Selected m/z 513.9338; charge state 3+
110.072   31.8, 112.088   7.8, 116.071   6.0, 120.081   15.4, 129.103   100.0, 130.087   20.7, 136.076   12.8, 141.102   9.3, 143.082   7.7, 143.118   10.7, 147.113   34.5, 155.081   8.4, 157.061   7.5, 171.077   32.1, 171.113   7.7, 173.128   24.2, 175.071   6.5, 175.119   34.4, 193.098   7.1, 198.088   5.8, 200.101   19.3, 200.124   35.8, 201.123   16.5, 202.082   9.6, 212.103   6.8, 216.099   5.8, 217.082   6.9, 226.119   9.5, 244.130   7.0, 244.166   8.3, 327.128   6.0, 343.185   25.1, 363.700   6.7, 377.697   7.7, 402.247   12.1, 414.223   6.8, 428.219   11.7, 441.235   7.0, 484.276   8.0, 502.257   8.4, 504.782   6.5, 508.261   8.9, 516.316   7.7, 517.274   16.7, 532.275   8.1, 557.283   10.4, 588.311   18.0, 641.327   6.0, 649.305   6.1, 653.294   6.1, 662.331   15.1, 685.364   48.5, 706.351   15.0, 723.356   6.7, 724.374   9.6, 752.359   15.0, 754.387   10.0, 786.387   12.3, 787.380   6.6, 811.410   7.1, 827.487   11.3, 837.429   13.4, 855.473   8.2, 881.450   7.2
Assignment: KGDREPATPADVQR
ID confidence: 99%
Bond coverage: 7 of 13 | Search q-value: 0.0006 | Source protein: T-complex protein 1 subunit gamma (GEV33_011656, A0A8J6L8R5) | Residues: 126-139 | Organism: Tenebrio molitor
Ions assigned: 175.119 is y1, 402.247 is y3, 517.274 is y4, 588.311 is y5, 685.364 is y6, 343.185 is y6^2, 706.351 is y13^2, 754.387 is b7, 377.697 is b7^2, 428.219 is b8^2, 837.429 is b8-H2O, 508.261 is p-NH3^3, 112.088 is imm R-NH3

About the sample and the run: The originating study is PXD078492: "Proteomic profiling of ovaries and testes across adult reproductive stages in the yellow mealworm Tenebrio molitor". Taxon: Tenebrio molitor. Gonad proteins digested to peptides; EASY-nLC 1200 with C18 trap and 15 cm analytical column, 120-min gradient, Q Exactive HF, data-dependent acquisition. Sample details: material: ovary; time: 1 days post-eclosion. The peptides come from proteins digested with trypsin. Fragmentation by HCD; spectra measured on Q Exactive HF.